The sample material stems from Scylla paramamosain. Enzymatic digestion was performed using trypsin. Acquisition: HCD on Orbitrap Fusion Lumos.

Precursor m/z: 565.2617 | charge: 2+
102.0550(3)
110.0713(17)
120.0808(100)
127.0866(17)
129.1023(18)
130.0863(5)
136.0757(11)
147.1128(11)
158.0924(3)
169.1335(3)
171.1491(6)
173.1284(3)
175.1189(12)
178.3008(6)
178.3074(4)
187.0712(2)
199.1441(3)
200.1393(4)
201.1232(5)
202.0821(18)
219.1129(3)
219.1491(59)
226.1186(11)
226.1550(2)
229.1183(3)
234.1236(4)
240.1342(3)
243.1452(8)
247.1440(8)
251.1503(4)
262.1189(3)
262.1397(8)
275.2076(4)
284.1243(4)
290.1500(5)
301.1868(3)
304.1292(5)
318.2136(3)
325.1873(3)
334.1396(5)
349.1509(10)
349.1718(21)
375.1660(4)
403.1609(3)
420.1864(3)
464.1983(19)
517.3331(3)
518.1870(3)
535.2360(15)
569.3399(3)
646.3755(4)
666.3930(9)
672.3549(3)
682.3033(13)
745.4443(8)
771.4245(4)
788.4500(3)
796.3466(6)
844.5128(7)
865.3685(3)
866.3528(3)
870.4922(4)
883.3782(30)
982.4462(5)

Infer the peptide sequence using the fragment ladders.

Precursor m/z 565.2617 at 2+ works out to 1128.509 Da neutral mass.

Reading the y ions from the C-terminus, with water plus a proton (19.018) as the start:
y1 147.1128: +128.0950 = K
y2 262.1397: +115.0269 = D
y3 349.1718: +87.0321 = S
y4 464.1983: +115.0265 = D
y5 535.2360: +71.0377 = A
y6 682.3033: +147.0673 = F
y7 796.3466: +114.0433 = N
y8 883.3782: +87.0316 = S
y9 982.4462: +99.0680 = V
The whole peptide (MH+) lies 147.07 above the last y ion, matching F

FVSNFADSDK, calculated mass 1128.509 Da, is the peptide that was matched.

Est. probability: 99%
What each peak is: imm. F (120.0808) | y1-H2O (129.1023) | y1-NH3 (130.0863) | y1 (147.1128) | int AD (187.0712) | int SN (202.0821) | int FA (219.1129) | a2 (219.1491) | int NF-CO (234.1236) | b2 (247.1440) | int NF (262.1189) | y2 (262.1397) | int FAD (334.1396) | int SNF (349.1509) | y3 (349.1718) | int SNFA (420.1864) | y4 (464.1983) | y5 (535.2360) | y6 (682.3033) | y7 (796.3466) | y8-H2O (865.3685) | y8-NH3 (866.3528) | y8 (883.3782) | y9 (982.4462)